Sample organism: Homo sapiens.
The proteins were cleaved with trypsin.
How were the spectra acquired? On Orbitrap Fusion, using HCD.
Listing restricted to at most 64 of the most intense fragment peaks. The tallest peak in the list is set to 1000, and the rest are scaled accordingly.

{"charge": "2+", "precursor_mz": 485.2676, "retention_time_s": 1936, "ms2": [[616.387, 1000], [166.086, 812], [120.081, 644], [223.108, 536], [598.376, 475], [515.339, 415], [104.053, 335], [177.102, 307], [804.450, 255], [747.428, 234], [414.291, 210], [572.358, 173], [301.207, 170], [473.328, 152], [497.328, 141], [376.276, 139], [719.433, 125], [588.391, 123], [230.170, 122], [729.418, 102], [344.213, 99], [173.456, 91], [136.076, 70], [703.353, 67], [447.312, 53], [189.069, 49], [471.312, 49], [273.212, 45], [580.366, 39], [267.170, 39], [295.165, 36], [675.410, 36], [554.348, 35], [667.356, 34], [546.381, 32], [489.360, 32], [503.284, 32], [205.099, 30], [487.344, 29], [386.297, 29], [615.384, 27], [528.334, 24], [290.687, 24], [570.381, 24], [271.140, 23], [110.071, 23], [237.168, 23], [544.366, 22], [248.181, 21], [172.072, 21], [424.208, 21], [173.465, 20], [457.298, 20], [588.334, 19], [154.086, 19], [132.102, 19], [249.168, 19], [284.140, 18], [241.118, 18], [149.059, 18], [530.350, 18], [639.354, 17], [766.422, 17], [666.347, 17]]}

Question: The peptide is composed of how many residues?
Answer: The peptide has 7 residues.

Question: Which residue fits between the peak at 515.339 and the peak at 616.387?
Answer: The step is 101.048; threonine (T) has residue mass 101.048 and matches it.

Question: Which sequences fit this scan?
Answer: (+229.16)-ALTTMGF, near certain

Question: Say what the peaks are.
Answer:
- 104.053: immonium M
- 120.081: immonium F
- 166.086: y(1)
- 189.069: int(MG)
- 205.099: y(2)-H2O
- 223.108: y(2)
- 230.170: cleaved tag
- 273.212: a(1)
- 301.207: b(1)
- 386.297: a(2)
- 414.291: b(2)
- 487.344: a(3)
- 497.328: b(3)-H2O
- 515.339: b(3)
- 588.391: a(4)
- 598.376: b(4)-H2O
- 616.387: b(4)
- 719.433: a(5)
- 729.418: b(5)-H2O
- 747.428: b(5)
- 804.450: b(6)

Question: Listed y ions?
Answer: y1 and y2.

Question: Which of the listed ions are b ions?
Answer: b1, b2, b3, b4, b5 and b6.

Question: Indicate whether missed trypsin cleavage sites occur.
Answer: Missed sites: 0.